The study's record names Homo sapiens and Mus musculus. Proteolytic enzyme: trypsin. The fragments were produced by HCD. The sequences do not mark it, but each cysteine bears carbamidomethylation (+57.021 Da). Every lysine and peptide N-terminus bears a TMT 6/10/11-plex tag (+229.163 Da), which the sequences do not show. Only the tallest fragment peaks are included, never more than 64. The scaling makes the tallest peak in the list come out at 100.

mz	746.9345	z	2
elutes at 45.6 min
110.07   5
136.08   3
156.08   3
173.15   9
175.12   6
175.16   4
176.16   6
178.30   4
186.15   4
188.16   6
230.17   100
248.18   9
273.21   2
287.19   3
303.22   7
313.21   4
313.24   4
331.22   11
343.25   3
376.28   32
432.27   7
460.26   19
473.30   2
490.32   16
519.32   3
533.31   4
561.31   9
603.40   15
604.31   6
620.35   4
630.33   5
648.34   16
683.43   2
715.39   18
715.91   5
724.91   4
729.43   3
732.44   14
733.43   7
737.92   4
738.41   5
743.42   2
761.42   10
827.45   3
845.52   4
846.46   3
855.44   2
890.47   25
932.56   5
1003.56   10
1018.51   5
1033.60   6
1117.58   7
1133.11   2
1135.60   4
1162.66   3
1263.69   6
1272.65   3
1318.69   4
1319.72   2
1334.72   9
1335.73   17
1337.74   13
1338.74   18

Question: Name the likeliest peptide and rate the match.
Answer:
* TETSIELNK: 99%

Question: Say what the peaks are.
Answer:
  376.28 y1
  490.32 y2
  603.40 y3
  732.44 y4
  845.52 y5
  932.56 y6
  1033.60 y7
  1162.66 y8
  331.22 b1
  460.26 b2
  561.31 b3
  648.34 b4
  761.42 b5
  890.47 b6
  1003.56 b7
  1117.58 b8
  630.33 b4-H2O
  743.42 b5-H2O
  303.22 a1
  432.27 a2
  620.35 a4
  733.43 a5
  737.92 precursor-H2O(2+)
  230.17 whole tag

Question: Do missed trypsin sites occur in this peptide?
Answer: Zero.